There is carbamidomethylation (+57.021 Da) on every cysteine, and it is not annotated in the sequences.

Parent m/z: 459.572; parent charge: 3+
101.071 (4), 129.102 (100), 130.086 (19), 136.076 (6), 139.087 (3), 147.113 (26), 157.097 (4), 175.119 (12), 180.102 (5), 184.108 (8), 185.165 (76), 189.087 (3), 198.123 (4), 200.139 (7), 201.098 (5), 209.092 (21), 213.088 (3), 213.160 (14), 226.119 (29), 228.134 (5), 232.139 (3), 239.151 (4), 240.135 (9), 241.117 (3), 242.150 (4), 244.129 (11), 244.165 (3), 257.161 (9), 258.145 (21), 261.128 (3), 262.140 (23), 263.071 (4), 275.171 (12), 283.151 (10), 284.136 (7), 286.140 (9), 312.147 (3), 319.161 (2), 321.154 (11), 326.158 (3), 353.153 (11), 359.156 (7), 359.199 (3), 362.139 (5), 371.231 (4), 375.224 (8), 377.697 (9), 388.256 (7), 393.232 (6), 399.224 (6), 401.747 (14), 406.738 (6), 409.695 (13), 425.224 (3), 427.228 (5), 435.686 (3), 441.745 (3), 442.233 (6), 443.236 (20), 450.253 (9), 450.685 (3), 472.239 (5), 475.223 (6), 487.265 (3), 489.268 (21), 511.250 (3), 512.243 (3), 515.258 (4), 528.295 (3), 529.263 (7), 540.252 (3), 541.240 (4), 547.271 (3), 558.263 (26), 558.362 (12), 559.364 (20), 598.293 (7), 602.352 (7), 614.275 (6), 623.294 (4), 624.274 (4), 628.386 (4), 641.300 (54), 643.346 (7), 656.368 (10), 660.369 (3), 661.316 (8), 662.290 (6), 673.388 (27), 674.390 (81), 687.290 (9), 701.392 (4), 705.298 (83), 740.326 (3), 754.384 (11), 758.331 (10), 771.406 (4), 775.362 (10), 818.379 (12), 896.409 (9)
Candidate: KETTSNNINIDK (prob. 99%)
Modified residues: none
Formula: C56H97N17O23
Bond coverage: 9 of 11
Annotated peaks:
| m/z | ion |
|---|---|
| 129.102 | y1-H2O |
| 130.086 | y1-NH3 |
| 147.113 | y1 |
| 180.102 | b3^2+ |
| 240.135 | b2-H2O |
| 241.117 | b2-NH3 |
| 244.129 | y2-H2O |
| 258.145 | b2 |
| 262.140 | y2 |
| 375.224 | y3 |
| 442.233 | b4-H2O |
| 472.239 | y4-NH3 |
| 489.268 | y4 |
| 529.263 | b5-H2O |
| 547.271 | b5 |
| 602.352 | y5 |
| 661.316 | b6 |
| 758.331 | b7-NH3 |
| 775.362 | b7 |

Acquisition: The sample derives from Lathyrus oleraceus. Recorded for this sample: material: chloroplast membrane fraction; extract: sucrose gradient membrane fraction, in-gel tryptic digest. The digest was prepared with trypsin. The spectra were recorded on Orbitrap Eclipse.